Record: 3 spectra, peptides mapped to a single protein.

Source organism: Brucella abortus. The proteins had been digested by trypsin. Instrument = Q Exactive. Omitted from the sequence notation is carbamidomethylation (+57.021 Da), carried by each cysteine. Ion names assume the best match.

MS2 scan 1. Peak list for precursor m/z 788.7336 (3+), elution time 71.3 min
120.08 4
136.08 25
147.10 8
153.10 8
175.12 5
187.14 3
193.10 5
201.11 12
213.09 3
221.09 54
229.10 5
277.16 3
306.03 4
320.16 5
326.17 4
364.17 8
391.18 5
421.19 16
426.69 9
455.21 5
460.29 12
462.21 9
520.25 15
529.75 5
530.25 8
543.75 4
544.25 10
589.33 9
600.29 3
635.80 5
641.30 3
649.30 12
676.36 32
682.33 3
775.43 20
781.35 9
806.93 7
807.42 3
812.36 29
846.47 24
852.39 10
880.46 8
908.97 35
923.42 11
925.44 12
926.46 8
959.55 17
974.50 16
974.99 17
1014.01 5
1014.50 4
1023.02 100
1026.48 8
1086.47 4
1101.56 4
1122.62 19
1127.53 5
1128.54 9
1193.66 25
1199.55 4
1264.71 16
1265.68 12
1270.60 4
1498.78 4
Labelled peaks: imm. F 120.08, imm. Y 136.08, y1 175.12, a2 193.10, PM-28 internal 201.11, b2 221.09, PM internal 229.10, YL internal 277.16, b3 320.16, y4 460.29, b5-18 530.25, y5 589.33, y6 676.36, y7 775.43, y16(2+) 806.93, y8 846.47, y17(2+) 880.46, y18(2+) 908.97, y9 959.55, y20-18(2+) 1014.01, y20-17(2+) 1014.50, y20(2+) 1023.02, y10 1122.62, y11 1193.66
Best match: YGVPMGFGGPHAAYLAVSEALTR [0.99]

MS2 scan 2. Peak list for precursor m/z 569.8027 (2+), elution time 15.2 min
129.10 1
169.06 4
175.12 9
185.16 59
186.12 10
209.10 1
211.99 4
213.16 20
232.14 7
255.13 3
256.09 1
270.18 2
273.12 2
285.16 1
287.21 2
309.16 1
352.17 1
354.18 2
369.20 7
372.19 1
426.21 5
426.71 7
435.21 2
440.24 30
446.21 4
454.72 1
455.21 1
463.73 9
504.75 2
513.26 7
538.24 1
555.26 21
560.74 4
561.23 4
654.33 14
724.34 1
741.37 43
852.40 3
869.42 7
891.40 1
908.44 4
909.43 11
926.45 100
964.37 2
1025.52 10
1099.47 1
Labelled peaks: y1 175.12, a2 185.16, AH internal 209.10, b2 213.16, y2 232.14, b3 270.18, GQS internal 273.12, VGQ internal 285.16, y3-17 352.17, y3 369.20, VGQS internal 372.19, y8-18(2+) 426.21, y8-17(2+) 426.71, y8(2+) 435.21, y4 440.24, y9-18(2+) 454.72, y9-17(2+) 455.21, y9(2+) 463.73, y10-17(2+) 504.75, y10(2+) 513.26, y5-17 538.24, y5 555.26, y6 654.33, y7-17 724.34, y7 741.37, y8-17 852.40, y8 869.42, y9-18 908.44, y9-17 909.43, y9 926.45, y10 1025.52
Best match: IVGQSVDAHGR [0.99]

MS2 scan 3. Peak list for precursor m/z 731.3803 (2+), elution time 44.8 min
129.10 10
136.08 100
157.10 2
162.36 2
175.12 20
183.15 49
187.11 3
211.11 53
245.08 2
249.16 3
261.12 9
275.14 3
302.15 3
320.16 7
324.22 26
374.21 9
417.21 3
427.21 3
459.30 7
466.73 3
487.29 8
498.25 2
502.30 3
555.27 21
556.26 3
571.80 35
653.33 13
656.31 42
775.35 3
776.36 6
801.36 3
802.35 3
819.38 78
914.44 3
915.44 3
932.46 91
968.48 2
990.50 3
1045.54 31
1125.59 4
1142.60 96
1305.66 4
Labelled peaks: a2 129.10, imm. Y 136.08, b2 157.10, y1 175.12, YP internal 261.12, b3-18 302.15, b3 320.16, YPI internal 374.21, b4 417.21, y3 427.21, y8(2+) 466.73, YPIL internal 487.29, y4 498.25, y5 555.27, y10(2+) 571.80, y11(2+) 653.33, y6 656.31, y7-18 801.36, y7-17 802.35, y7 819.38, y8-18 914.44, y8-17 915.44, y8 932.46, y9 1045.54, y10 1142.60, y11 1305.66
Best match: GVYPILYTGAHDR [0.99]

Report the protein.
Glycine dehydrogenase (decarboxylating) (gcvP, P62920).

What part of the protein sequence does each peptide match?
YGVPMGFGGPHAAYLAVSEALTR (261-283), IVGQSVDAHGR (289-299), GVYPILYTGAHDR (769-781).

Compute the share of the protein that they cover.
Covered residues: 47/932 (5%).